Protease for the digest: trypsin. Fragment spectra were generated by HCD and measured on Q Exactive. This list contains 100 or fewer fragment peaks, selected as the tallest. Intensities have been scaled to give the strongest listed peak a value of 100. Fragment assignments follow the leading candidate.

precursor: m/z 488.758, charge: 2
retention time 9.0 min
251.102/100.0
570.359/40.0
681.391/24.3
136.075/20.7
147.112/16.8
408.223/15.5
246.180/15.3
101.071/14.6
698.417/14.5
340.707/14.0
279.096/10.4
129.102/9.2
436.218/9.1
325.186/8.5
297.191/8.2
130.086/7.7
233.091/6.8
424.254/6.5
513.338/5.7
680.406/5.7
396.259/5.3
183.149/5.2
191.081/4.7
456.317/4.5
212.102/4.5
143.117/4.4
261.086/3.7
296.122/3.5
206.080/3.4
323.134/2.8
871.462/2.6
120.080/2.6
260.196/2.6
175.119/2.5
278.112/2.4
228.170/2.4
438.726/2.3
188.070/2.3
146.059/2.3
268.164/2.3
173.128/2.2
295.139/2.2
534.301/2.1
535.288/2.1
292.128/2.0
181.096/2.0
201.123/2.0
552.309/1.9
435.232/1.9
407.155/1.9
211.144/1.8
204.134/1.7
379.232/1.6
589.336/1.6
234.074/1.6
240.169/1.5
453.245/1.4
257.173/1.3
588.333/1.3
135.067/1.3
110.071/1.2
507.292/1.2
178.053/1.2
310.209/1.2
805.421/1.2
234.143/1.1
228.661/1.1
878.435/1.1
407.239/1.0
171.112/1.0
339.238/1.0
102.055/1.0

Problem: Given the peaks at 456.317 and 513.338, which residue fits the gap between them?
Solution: The residue mass of glycine (G) is 57.021, which matches the gap of 57.021.

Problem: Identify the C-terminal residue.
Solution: That is lysine (K).

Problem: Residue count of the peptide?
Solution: It contains 9 residues.

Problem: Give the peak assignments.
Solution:
251.102 a2
570.359 y6
681.391 y7-NH3
136.075 imm(Y)
147.112 y1
246.180 y2
101.071 imm(Q)
698.417 y7
279.096 b2
129.102 y1-H2O
325.186 GGPI internal
130.086 y1-NH3
513.338 y5
183.149 PI-CO internal
456.317 y4
212.102 GGP internal
261.086 b2-H2O
228.170 y2-H2O
268.164 GPI internal
292.128 YQ internal
407.155 b3
211.144 PI internal
257.173 y5++
310.209 PIV internal
228.661 y4++

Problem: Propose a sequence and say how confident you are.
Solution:
1. DYQGGPIVK | confident, 99%

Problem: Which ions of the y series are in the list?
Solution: y1, y2, y4, y5, y6 and y7.

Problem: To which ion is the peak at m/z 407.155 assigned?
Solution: Peak at m/z 407.155, assigned b3: the first 3 residues (DYQ), charge 1+.